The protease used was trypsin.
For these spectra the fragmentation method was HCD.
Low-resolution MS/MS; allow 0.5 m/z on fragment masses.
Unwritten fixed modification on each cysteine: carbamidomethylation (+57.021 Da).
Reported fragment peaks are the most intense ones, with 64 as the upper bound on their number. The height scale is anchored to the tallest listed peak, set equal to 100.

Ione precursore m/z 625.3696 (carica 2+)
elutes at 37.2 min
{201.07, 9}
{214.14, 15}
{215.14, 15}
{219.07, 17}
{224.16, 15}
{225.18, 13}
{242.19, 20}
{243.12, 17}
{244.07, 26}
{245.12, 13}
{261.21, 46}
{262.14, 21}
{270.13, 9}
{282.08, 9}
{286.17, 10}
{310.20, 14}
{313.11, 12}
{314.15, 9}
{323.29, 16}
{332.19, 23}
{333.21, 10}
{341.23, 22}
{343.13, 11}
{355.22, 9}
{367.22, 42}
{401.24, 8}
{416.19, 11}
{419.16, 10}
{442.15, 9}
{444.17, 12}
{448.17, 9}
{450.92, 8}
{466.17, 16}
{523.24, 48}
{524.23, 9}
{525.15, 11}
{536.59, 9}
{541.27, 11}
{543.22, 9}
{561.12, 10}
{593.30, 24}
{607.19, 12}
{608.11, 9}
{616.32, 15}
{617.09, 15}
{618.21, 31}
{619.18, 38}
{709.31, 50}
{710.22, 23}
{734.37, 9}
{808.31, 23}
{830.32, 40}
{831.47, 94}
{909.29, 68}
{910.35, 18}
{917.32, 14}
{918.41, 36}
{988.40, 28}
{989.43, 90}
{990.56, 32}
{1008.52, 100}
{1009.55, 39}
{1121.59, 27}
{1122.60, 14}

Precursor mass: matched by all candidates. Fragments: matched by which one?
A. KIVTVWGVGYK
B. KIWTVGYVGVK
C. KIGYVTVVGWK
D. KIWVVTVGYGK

Select A (KIVTVWGVGYK).

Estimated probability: 99%
Interpreted peaks: 1008.52 (y9) | 909.29 (y8) | 709.31 (y6) | 523.24 (y5) | 367.22 (y3) | 1009.55 (y9 iso1) | 1121.59 (y10) | 808.31 (y7) | 710.22 (y6 iso1) | 341.23 (b3) | 242.19 (b2) | 910.35 (y8 iso1) | 466.17 (y4) | 323.29 (b3-H2O) | 224.16 (b2-H2O) | 616.32 (prec-H2O++) | 214.14 (a2) | 310.20 (y2) | 1122.60 (y10 iso1) | 541.27 (b5) | 442.15 (b4 or b8++) | 524.23 (y5 iso1) | 448.17 (y4-H2O) | 355.22 (y6++ or b6-H2O++)